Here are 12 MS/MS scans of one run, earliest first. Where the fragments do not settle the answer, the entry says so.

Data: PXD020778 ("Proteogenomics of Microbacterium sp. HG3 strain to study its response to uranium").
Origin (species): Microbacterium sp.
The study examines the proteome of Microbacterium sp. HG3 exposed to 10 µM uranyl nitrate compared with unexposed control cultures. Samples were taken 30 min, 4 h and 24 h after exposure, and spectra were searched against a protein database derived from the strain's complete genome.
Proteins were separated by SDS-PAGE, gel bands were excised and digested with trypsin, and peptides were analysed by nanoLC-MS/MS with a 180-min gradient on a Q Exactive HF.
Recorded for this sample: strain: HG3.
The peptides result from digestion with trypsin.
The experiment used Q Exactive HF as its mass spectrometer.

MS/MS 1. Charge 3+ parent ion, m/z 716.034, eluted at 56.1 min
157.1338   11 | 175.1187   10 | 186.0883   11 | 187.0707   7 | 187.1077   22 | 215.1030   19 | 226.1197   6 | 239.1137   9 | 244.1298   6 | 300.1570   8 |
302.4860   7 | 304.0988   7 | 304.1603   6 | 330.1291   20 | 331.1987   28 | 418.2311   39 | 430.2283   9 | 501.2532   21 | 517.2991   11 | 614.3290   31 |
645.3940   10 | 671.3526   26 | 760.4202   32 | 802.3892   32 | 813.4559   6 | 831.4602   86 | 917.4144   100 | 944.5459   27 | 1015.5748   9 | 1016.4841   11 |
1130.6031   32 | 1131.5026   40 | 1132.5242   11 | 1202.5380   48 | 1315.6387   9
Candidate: TRQDLGMDVDALADKVSPSK (high)
Explained intensity: 88%
Interpreted peaks: 187.0707 (internal-DA); 187.1077 (internal-VS); 215.1030 (internal-DV); 244.1298 (internal-DK); 300.1570 (internal-DAL); 304.0988 (internal-GMD); 330.1291 (internal-DVD); 331.1987 (y3); 418.2311 (y4); 430.2283 (internal-DKVS); 517.2991 (y5); 614.3290 (b5); 645.3940 (y6); 671.3526 (b6); 760.4202 (y7); 802.3892 (b7); 813.4559 (y8-H2O); 831.4602 (y8); 917.4144 (b8); 944.5459 (y9); 1015.5748 (y10); 1016.4841 (b9); 1130.6031 (y11); 1131.5026 (b10); 1202.5380 (b11); 1315.6387 (b12)

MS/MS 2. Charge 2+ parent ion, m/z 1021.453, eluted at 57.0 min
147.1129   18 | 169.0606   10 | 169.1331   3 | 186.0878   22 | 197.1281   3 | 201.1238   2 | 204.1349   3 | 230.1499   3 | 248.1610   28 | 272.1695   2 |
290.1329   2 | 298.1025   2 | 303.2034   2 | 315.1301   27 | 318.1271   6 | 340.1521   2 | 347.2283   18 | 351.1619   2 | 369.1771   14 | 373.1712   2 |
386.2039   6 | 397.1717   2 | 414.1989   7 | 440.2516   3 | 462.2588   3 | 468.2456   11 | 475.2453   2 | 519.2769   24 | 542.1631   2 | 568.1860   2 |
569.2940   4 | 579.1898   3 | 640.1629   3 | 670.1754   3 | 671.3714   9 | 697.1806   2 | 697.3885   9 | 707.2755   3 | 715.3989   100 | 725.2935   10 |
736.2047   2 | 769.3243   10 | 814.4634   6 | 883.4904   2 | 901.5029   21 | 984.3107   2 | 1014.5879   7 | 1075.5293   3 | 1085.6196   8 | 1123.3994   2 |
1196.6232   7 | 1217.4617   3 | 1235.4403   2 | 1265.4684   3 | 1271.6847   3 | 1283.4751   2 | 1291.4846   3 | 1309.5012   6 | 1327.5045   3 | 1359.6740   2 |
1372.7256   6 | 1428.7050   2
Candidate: no peptide assigned

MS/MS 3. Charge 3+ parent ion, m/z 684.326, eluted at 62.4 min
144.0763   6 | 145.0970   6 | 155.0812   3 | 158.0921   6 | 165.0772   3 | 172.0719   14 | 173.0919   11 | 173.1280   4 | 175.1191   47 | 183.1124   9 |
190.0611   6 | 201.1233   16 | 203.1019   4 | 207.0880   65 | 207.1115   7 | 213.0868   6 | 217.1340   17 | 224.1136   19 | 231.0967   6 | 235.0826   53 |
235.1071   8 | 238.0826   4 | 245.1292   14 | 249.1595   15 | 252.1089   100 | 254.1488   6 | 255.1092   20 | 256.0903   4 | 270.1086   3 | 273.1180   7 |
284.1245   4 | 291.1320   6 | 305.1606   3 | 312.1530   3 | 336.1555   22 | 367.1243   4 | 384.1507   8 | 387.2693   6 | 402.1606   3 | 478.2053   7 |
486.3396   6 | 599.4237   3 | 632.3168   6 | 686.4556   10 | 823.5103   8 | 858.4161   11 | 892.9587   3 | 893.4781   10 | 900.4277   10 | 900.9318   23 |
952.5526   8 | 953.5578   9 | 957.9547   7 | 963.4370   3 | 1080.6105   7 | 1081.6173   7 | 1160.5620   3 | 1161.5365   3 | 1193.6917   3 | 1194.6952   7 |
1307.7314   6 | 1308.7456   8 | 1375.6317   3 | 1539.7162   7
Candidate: unidentified

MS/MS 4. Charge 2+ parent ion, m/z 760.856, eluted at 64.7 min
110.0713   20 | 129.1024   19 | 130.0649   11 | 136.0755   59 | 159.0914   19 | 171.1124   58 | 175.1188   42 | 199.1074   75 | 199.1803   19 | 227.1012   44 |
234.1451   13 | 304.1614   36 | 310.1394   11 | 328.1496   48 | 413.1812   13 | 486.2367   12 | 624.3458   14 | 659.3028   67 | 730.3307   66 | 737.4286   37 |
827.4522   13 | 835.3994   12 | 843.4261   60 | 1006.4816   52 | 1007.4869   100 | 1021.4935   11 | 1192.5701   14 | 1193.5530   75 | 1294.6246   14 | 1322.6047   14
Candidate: unassigned
A peptide near this m/z would explain some peaks: TPEWYLAPEEER, charge 2, m/z 760.36; its peaks: 175.1188 (y1); 199.1074 (b2); 304.1614 (y2); 328.1496 (b3); 659.3028 (y5); 843.4261 (y7); 1006.4816 (y8); 1192.5701 (y9)

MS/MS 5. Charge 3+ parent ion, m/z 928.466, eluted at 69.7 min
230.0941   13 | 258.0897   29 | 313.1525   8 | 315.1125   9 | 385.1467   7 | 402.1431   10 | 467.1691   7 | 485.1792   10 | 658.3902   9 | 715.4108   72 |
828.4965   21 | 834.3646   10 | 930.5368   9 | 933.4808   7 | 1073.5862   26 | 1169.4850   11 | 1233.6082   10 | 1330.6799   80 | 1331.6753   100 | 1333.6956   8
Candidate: no confident match

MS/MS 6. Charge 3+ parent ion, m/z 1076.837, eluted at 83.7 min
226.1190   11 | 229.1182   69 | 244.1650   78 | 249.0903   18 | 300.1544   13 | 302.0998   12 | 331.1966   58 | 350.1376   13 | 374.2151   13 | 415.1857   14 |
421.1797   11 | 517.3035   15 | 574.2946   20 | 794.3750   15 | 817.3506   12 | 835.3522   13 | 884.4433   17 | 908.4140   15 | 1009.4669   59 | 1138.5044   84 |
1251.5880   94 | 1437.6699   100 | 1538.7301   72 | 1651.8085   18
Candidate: LDADTM[+15.9949]TAIDEALGDTVNRDAENTYSVSPK (low)
Interpreted peaks: 229.1182 (b2); 244.1650 (y2); 300.1544 (b3); 302.0998 (internal-DAD); 331.1966 (y3); 350.1376 (internal-TM[+15.9949]T); 415.1857 (b4); 517.3035 (y5); 817.3506 (b8-H2O); 835.3522 (b8)
Likely interfering peptide: LASETLTWLETNGYAEQAR, charge 2, m/z 1077.03; its peaks: 374.2151 (y3); 574.2946 (y5); 794.3750 (y7); 1009.4669 (y9); 1138.5044 (y10); 1251.5880 (y11); 1437.6699 (y12); 1538.7301 (y13); 1651.8085 (y14)

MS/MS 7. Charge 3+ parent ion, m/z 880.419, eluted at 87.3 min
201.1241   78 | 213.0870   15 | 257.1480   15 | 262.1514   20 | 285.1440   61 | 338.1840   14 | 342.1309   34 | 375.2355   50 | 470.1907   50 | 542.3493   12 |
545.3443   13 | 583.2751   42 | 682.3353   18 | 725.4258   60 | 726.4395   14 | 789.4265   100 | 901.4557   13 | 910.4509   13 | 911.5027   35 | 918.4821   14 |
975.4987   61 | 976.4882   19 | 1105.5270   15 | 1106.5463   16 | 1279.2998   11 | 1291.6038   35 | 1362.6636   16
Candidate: DLPDEQIVYMSTGSQGEPM[+15.9949]AVLSR (fairly high)
Explained intensity: 70%
Interpreted peaks: 201.1241 (a2); 213.0870 (internal-PD); 262.1514 (y2); 338.1840 (y6-NH3^2+); 342.1309 (internal-PDE); 375.2355 (y3); 470.1907 (internal-PDEQ); 545.3443 (y5); 583.2751 (internal-PDEQI); 789.4265 (y7); 901.4557 (y8-NH3); 910.4509 (b8); 911.5027 (y9-CH4SO); 918.4821 (y8); 975.4987 (y9); 1291.6038 (b11)

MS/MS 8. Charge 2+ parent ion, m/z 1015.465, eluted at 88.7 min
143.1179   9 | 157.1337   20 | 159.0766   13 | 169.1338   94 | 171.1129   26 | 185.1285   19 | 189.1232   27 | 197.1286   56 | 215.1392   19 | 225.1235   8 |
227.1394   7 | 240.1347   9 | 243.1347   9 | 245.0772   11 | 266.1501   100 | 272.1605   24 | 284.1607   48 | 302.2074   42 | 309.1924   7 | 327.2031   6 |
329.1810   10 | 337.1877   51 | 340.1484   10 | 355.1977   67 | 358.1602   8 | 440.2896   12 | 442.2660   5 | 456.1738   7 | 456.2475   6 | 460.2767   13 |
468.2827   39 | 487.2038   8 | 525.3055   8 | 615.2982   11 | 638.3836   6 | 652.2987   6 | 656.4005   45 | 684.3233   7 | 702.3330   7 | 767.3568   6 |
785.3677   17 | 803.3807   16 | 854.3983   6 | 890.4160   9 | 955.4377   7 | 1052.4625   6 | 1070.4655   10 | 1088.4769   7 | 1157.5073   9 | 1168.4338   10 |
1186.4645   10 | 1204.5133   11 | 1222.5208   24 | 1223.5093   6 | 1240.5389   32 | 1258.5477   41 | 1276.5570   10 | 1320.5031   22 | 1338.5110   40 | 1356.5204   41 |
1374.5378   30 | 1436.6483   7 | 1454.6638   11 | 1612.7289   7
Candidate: no confident match

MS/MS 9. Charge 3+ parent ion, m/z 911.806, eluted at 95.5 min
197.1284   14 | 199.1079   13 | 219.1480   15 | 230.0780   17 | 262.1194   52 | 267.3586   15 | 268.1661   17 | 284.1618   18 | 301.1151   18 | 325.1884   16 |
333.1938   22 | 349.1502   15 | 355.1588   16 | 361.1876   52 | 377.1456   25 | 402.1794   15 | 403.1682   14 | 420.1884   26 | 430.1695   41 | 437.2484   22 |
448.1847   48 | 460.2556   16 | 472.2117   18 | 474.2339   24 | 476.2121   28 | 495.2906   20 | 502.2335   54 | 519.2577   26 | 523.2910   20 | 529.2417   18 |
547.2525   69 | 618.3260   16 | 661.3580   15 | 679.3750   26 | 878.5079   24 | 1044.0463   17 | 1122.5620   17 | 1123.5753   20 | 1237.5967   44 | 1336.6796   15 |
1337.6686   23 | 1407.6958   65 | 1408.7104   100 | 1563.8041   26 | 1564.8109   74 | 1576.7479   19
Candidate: none found
A peptide near this m/z would explain some peaks: ADGGFVVPTGPGLGVAVDEDAIKEYVR, charge 3, m/z 911.14; its peaks: 301.1151 (b4); 437.2484 (y3); 448.1847 (b5); 547.2525 (b6); 878.5079 (y7); 1336.6796 (y11); 1563.8041 (y14)

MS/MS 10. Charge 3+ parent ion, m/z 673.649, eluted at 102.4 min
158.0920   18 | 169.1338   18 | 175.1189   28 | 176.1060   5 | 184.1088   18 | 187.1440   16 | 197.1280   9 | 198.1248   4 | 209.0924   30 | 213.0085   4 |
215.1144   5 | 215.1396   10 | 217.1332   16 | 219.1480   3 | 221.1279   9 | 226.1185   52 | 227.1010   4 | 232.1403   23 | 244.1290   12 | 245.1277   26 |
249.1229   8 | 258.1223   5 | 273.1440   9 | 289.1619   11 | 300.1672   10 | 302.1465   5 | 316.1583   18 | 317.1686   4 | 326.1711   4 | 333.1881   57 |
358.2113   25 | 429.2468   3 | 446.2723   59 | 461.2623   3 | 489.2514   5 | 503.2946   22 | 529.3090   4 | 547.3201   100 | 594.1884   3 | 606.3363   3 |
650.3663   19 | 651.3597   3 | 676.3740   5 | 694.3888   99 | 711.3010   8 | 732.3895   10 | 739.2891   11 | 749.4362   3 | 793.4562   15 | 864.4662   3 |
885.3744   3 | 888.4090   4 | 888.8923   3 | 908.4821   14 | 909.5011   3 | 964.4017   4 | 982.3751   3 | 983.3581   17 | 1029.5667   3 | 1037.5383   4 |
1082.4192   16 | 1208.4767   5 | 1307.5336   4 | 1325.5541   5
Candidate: no confident match

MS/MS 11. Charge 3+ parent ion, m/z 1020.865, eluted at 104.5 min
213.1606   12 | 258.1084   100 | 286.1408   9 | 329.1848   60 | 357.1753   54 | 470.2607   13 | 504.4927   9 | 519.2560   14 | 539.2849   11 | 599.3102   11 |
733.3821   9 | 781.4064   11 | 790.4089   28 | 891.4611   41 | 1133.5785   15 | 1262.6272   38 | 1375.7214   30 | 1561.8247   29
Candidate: unknown

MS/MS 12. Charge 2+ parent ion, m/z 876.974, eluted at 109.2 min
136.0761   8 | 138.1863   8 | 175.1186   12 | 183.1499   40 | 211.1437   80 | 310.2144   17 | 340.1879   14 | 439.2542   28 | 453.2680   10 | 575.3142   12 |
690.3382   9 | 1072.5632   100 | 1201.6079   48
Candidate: [+42.0106]-SIPLVEPTALDEGTLR (fairly high)
Explained intensity: 96%
Interpreted peaks: 175.1186 (y1); 183.1499 (internal-IP-CO); 211.1437 (internal-IP); 310.2144 (internal-PLV); 340.1879 (b3); 439.2542 (internal-PLVE); 453.2680 (b4); 575.3142 (y5); 690.3382 (y6); 1072.5632 (y10); 1201.6079 (y11)